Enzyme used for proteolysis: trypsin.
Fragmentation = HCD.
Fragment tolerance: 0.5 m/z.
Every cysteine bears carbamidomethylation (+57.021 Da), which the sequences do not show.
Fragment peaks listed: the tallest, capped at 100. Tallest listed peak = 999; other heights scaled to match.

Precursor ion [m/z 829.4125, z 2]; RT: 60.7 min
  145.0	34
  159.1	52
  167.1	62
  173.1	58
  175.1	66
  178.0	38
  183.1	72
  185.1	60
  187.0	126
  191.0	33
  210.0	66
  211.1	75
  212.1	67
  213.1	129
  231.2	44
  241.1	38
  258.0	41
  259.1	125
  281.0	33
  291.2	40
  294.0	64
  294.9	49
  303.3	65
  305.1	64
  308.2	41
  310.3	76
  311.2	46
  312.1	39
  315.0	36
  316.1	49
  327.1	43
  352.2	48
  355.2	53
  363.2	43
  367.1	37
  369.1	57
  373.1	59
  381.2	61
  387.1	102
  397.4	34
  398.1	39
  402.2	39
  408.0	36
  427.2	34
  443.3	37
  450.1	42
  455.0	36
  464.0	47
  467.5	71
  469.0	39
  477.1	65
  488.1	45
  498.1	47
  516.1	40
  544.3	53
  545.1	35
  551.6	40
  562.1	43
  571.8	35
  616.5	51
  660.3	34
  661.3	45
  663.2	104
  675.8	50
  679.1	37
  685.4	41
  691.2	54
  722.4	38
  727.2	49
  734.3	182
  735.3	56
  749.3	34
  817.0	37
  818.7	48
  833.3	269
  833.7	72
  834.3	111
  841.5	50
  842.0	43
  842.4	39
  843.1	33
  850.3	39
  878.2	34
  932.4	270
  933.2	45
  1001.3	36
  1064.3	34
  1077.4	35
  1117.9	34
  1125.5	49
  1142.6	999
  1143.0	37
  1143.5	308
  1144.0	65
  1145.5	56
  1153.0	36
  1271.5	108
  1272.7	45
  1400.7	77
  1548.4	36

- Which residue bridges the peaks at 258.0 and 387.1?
  Subtraction gives 129.1, which matches the residue mass of glutamate (E) (129.0).

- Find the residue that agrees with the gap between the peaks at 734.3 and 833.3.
  The gap comes to 99.0. The residue that fits is valine (V), residue mass 99.1.

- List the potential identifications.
  AGEEEPLVVAWSTNR
P(correct): 0.99

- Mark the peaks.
  m/z 159.1: W immonium
m/z 175.1: y1
m/z 258.0: b3
m/z 369.1: b4-18
m/z 373.1: y3-17
m/z 387.1: b4
m/z 477.1: y4
m/z 488.1: a5
m/z 498.1: b5-18
m/z 516.1: b5
m/z 663.2: y5
m/z 734.3: y6
m/z 735.3: y6+i
m/z 833.3: y7
m/z 932.4: y8
m/z 933.2: y8+i
m/z 1125.5: y10-17
m/z 1142.6: y10
m/z 1271.5: y11
m/z 1272.7: y11+i
m/z 1400.7: y12

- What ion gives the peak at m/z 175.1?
  Ion: y1. m/z: 175.1. Corresponds to the last residue (R), charge 1+.

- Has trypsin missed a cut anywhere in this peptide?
  None were missed.

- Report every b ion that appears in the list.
  b3, b4 and b5.